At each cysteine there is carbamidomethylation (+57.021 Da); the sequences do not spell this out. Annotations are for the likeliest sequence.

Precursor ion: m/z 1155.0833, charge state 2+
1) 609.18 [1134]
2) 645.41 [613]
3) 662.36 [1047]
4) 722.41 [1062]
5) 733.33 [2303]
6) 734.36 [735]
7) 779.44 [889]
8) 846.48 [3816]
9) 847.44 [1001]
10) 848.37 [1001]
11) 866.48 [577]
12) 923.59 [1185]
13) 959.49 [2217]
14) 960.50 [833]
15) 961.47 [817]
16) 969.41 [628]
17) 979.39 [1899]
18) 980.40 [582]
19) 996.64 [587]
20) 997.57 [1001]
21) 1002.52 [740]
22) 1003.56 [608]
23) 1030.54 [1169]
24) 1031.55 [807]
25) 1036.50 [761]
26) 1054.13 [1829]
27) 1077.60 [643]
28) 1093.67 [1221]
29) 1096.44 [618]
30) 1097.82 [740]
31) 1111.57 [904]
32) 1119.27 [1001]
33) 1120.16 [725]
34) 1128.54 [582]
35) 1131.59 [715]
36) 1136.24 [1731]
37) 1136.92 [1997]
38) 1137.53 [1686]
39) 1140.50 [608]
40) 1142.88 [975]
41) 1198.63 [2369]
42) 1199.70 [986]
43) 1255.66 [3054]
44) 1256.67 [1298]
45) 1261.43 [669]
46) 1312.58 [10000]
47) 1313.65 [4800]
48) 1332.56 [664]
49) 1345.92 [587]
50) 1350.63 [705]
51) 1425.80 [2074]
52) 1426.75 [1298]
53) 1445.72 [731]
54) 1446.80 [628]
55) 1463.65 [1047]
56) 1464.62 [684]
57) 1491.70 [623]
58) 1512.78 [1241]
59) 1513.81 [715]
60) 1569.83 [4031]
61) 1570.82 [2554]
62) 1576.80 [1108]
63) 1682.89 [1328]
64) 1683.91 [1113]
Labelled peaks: 609.18 [b6-H2O], 645.41 [y5-NH3], 662.36 [y5], 722.41 [b7-H2O], 733.33 [y6], 734.36 [y6+i], 779.44 [b8-H2O], 846.48 [y7], 847.44 [y7+i], 866.48 [b9-H2O], 923.59 [y18^2], 959.49 [y8], 960.50 [y8+i], 969.41 [a10], 979.39 [b10-H2O], 1030.54 [y9], 1031.55 [y9+i], 1036.50 [b11-H2O], 1054.13 [y21^2], 1111.57 [b12 or y22^2], 1198.63 [y11], 1199.70 [y11+i], 1255.66 [y12], 1256.67 [y12+i], 1261.43 [b14-H2O], 1312.58 [y13], 1313.65 [y13+i], 1332.56 [b15-H2O], 1350.63 [b15], 1425.80 [y14], 1426.75 [y14+i], 1445.72 [b16-H2O], 1463.65 [b16], 1464.62 [b16+i], 1512.78 [y15], 1513.81 [y15+i], 1569.83 [y16], 1570.82 [y16+i], 1576.80 [b17], 1682.89 [y17], 1683.91 [y17+i]
First choice: SN[Deamidated]GGFYLGSIGGPAAILAQNCIK (confidence 0.95)
Modified residues: deamidation on N2
Elemental formula: C102H161N27O32S
Calculated monoisotopic mass: 2308.1522 Da
Mass error: -0.1 ppm
Matched intensity: 77%
Bonds covered: 14 of 22

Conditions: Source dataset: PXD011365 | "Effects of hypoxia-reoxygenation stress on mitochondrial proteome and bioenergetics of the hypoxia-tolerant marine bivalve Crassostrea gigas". Source organism: Magallana gigas. The sample: material: gill mitochondria; extract: phosphoprotein-enriched mitochondrial proteins. Proteolysis was carried out with trypsin. MS2 resolution: low (0.5 m/z tolerance).